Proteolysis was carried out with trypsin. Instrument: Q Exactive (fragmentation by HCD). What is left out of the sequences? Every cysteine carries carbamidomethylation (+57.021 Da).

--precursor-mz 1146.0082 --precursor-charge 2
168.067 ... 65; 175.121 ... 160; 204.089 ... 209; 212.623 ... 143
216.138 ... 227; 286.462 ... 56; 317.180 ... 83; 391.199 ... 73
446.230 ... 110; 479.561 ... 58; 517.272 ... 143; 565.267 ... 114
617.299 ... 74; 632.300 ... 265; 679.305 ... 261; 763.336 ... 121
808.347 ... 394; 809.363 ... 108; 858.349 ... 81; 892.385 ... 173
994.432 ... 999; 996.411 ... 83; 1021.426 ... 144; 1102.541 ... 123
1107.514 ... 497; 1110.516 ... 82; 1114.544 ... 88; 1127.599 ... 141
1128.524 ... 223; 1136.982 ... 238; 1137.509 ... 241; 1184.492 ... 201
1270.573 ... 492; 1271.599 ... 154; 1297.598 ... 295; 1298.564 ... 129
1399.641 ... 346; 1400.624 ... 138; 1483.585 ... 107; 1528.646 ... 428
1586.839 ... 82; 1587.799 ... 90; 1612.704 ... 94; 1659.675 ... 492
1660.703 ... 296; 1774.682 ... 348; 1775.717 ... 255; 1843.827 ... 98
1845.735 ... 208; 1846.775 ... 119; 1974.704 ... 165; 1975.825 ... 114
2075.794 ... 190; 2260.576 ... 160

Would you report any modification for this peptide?
No.

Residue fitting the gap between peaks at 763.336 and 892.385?
It works out to 129.049, which fits glutamate (E) (residue mass 129.043).

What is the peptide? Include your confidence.
1. SKTEADMEEYIWENSSSER (99%)

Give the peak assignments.
| m/z | ion |
|---|---|
| 175.12 | y1 |
| 391.20 | y3 |
| 565.27 | y5 |
| 679.31 | y6 |
| 808.35 | y7 |
| 994.43 | y8 |
| 1107.51 | y9 |
| 1270.57 | y10 |
| 1399.64 | y11 |
| 1528.65 | y12 |
| 1659.68 | y13 |
| 1845.74 | y15 |
| 216.14 | b2 |
| 317.18 | b3 |
| 446.23 | b4 |
| 517.27 | b5 |
| 632.30 | b6 |
| 763.34 | b7 |
| 892.39 | b8 |
| 1021.43 | b9 |
| 1184.49 | b10 |
| 1297.60 | b11 |
| 1612.70 | b13 |
| 1136.98 | prec-H2O++ |
| 1137.51 | prec-NH3++ |

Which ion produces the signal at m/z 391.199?
m/z 391.199 is labelled y3, which refers to the last 3 residues (SER), charge 1+.

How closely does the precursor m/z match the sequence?
We calculate m/z 1145.9921, so the error is +14.1 ppm.

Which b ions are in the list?
b2, b3, b4, b5, b6, b7, b8, b9, b10, b11 and b13.